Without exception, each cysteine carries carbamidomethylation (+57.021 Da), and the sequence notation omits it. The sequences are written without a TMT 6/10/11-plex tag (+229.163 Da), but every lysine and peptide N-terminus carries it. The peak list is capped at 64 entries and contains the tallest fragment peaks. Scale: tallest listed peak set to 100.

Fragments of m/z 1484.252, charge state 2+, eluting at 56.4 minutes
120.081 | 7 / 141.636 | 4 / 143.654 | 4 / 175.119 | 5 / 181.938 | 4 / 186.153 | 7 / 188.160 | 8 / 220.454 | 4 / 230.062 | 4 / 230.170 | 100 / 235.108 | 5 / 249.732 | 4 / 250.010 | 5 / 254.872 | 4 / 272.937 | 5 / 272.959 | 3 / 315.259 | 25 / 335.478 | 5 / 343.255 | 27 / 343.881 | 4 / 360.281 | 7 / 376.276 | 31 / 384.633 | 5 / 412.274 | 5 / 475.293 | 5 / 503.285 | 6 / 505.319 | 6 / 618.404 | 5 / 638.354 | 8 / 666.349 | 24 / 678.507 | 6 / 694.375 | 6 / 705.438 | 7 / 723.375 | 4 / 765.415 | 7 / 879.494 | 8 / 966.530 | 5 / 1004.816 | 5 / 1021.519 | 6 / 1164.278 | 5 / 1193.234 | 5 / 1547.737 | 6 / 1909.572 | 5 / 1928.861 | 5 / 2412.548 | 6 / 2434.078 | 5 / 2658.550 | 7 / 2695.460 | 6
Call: LCYVALGFEQEM[+15.9949]ATAASSSSLEK selected as M+1
Confidence: 0.90
Chemical formula: C123[13C]8H210N28[15N]2O43S2
Monoisotopic mass: 2965.4819 Da
Explained intensity: 62%
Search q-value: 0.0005
Protein: Actin, cytoplasmic 1 (Actb, Q3TIJ9)
Position in protein: 216-238
Taxon: Mus musculus
Precursor neutral mass: 2966.489 Da (M+1 peak)
Stretches of unproven order: A5-A16
Interpreted peaks:
230.170 whole tag
376.276 y1
343.255 b1
315.259 a1
666.349 b3
638.354 a3
879.494 y6
120.081 imm(F)
765.415 b4
705.438 y4
505.319 y2
503.285 b2
475.293 a2
618.404 y3
966.530 y7

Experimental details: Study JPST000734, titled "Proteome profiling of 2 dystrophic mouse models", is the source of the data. Organism: Mus musculus. Proteins were cut into peptides with trypsin. These are HCD spectra acquired on Q Exactive.